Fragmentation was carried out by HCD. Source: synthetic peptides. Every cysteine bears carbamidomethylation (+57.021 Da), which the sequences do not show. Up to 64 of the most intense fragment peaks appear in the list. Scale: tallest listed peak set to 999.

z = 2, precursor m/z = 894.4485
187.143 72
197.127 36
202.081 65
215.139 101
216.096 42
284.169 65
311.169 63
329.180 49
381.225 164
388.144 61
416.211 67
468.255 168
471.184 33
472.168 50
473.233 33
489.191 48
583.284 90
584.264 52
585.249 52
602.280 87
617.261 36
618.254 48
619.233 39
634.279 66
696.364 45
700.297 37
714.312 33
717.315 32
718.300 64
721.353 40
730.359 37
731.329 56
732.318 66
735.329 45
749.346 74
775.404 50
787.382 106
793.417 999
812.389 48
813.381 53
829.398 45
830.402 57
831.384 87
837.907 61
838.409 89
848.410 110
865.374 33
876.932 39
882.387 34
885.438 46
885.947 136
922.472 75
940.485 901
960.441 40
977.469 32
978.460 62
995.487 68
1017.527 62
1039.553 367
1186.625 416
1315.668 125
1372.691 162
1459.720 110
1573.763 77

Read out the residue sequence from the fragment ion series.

Precursor m/z 894.4485, charge 2+, neutral mass 1786.882 Da.

Here is the y series, read from the C-terminus and starting from water plus a proton (19.018):
y2 284.169: +265.151 = maybe H + K; order not shown
y3 381.225: +97.056 = P
y4 468.255: +87.030 = S
y5 583.284: +115.029 = D
y6 696.364: +113.080 = L/I
y7 793.417: +97.053 = P
y8 940.485: +147.068 = F
y9 1039.553: +99.068 = V
y10 1186.625: +147.072 = F
y11 1315.668: +129.043 = E
y12 1372.691: +57.023 = G
y13 1459.720: +87.029 = S
y14 1573.763: +114.043 = N
Gap between the last y ion and the whole peptide (MH+): 214.13 = maybe L/I + T; order not shown

b series from the N-terminal end, starting value H+ (1.007):
b2 215.139: +214.132 = maybe L/I + T; order not shown
b3 329.180: +114.041 = N
b4 416.211: +87.031 = S
b5 473.233: +57.022 = G
b6 602.280: +129.047 = E
b7 749.346: +147.066 = F
b8 848.410: +99.064 = V
b9 995.487: +147.077 = F

What the steps support is {214.132}NSGEFVFPLDSP{265.151}; they leave the rest open. Any L could be I.

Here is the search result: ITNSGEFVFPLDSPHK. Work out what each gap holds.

Gap 214.132 -> IT (214.132)
Gap 265.151 -> HK (265.154)
Whole peptide: calculated 1786.889 Da, measured 1786.882.

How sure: 99%
Matched peaks: 187.14 [a2] | 197.13 [b2-H2O] | 202.08 [internal NS] | 215.14 [b2] | 216.10 [internal TN] | 284.17 [y2] | 311.17 [b3-H2O] | 329.18 [b3] | 381.23 [y3] | 388.14 [internal NSGE] | 416.21 [b4] | 468.26 [y4] | 473.23 [b5] | 583.28 [y5] | 584.26 [b6-H2O] | 585.25 [b6-NH3] | 602.28 [b6] | 696.36 [y6] | 721.35 [y13-H2O++] | 730.36 [y13++] | 731.33 [b7-H2O] | 732.32 [b7-NH3] | 749.35 [b7] | 775.40 [y7-H2O] | 787.38 [y14++] | 793.42 [y7] | 812.39 [b15-H2O++] | 829.40 [y15-NH3++] | 830.40 [b8-H2O] | 831.38 [b8-NH3] | 837.91 [y15++] | 838.41 [y15++ M+1] | 848.41 [b8] | 885.44 [precursor-H2O++] | 885.95 [precursor-NH3++] | 922.47 [y8-H2O] | 940.49 [y8] | 977.47 [b9-H2O] | 978.46 [b9-NH3] | 995.49 [b9] | 1039.55 [y9] | 1186.63 [y10] | 1315.67 [y11] | 1372.69 [y12] | 1459.72 [y13] | 1573.76 [y14]